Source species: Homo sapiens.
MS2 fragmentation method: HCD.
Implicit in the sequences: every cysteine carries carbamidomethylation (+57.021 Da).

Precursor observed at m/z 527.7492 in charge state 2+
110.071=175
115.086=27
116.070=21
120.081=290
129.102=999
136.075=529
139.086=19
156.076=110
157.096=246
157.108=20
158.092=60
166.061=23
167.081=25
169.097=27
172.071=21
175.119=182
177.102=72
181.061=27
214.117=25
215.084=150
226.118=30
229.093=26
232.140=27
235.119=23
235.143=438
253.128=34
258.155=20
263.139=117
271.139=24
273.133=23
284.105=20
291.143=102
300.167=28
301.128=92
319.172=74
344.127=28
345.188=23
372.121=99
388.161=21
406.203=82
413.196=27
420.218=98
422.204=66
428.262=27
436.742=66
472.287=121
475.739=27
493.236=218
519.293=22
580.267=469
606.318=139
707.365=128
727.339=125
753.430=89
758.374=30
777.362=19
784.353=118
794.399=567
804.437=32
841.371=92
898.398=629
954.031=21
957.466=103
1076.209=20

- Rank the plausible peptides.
  (+43.01)-IGGGFSSSSGR
ID confidence: very strong, 99%

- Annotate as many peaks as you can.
  175.119 is y1; 232.140 is y2; 319.172 is y3; 406.203 is y4; 493.236 is y5; 580.267 is y6; 727.339 is y7; 784.353 is y8; 841.371 is y9; 898.398 is y10; 157.096 is b1; 214.117 is b2; 271.139 is b3; 157.108 is y1-H2O; 158.092 is y1-NH3; 253.128 is b3-H2O; 129.102 is a1; 172.071 is internal GGG; 120.081 is immonium F

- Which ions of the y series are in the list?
  y1, y2, y3, y4, y5, y6, y7, y8, y9 and y10.